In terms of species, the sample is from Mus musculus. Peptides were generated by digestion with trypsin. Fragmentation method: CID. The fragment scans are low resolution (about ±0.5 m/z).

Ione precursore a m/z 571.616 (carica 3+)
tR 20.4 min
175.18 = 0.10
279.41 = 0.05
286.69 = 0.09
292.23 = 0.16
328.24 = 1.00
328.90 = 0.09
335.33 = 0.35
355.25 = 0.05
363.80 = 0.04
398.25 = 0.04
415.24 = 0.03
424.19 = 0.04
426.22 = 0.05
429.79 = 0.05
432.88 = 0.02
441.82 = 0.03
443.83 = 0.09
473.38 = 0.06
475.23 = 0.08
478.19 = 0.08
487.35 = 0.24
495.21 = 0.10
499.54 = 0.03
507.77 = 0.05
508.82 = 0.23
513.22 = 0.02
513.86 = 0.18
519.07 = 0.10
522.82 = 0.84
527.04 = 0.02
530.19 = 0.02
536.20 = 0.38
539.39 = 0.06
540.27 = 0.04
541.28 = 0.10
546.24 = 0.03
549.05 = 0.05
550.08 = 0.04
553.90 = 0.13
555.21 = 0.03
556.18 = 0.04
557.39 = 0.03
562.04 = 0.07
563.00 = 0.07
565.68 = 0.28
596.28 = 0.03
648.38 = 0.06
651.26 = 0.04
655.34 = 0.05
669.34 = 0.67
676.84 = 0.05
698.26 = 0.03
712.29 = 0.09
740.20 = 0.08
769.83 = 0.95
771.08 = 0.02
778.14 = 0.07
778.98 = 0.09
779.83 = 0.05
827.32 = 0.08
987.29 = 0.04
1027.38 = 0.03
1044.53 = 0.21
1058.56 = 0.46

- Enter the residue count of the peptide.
  Residue count: 15.

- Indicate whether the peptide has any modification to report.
  Yes, it bears a TMT 6/10/11-plex tag on the N-terminus and carbamidomethylation on C6.

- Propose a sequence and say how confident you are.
  [TMT6plex]-RGPDAC[Carbamidomethyl]SAPPGGADR
Certainty: high, 99%

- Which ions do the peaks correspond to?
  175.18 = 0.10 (y1)
279.41 = 0.05 (unassigned)
286.69 = 0.09 (y6^2)
292.23 = 0.16 (unassigned)
328.24 = 1.00 (b4^2)
328.90 = 0.09 (unassigned)
335.33 = 0.35 (y7^2)
355.25 = 0.05 (unassigned)
363.80 = 0.04 (b5^2)
398.25 = 0.04 (unassigned)
415.24 = 0.03 (a2)
424.19 = 0.04 (unassigned)
426.22 = 0.05 (unassigned)
429.79 = 0.05 (unassigned)
432.88 = 0.02 (unassigned)
441.82 = 0.03 (unassigned)
443.83 = 0.09 (b6^2)
473.38 = 0.06 (unassigned)
475.23 = 0.08 (y5)
478.19 = 0.08 (b7-H2O^2)
487.35 = 0.24 (b7^2)
495.21 = 0.10 (unassigned)
499.54 = 0.03 (unassigned)
507.77 = 0.05 (unassigned)
508.82 = 0.23 (unassigned)
513.22 = 0.02 (unassigned)
513.86 = 0.18 (b8-H2O^2)
519.07 = 0.10 (unassigned)
522.82 = 0.84 (b8^2)
527.04 = 0.02 (unassigned)
530.19 = 0.02 (unassigned)
536.20 = 0.38 (unassigned)
539.39 = 0.06 (unassigned)
540.27 = 0.04 (unassigned)
541.28 = 0.10 (unassigned)
546.24 = 0.03 (unassigned)
549.05 = 0.05 (unassigned)
550.08 = 0.04 (unassigned)
553.90 = 0.13 (unassigned)
555.21 = 0.03 (unassigned)
556.18 = 0.04 (unassigned)
557.39 = 0.03 (unassigned)
562.04 = 0.07 (unassigned)
563.00 = 0.07 (unassigned)
565.68 = 0.28 (parent-H2O^3)
596.28 = 0.03 (unassigned)
648.38 = 0.06 (b11^2)
651.26 = 0.04 (unassigned)
655.34 = 0.05 (b4)
669.34 = 0.67 (y7)
676.84 = 0.05 (b12^2)
698.26 = 0.03 (unassigned)
712.29 = 0.09 (b13^2)
740.20 = 0.08 (unassigned)
769.83 = 0.95 (b14^2)
771.08 = 0.02 (unassigned)
778.14 = 0.07 (unassigned)
778.98 = 0.09 (unassigned)
779.83 = 0.05 (unassigned)
827.32 = 0.08 (y9)
987.29 = 0.04 (unassigned)
1027.38 = 0.03 (unassigned)
1044.53 = 0.21 (b8)
1058.56 = 0.46 (y11)

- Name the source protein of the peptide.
  Alpha-2A adrenergic receptor (Adra2a, Q01338), residues 249 to 263.

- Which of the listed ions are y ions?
  y1, y5, y6, y7, y9 and y11.

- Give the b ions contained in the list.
  b4, b5, b6, b7, b8, b11, b12, b13 and b14.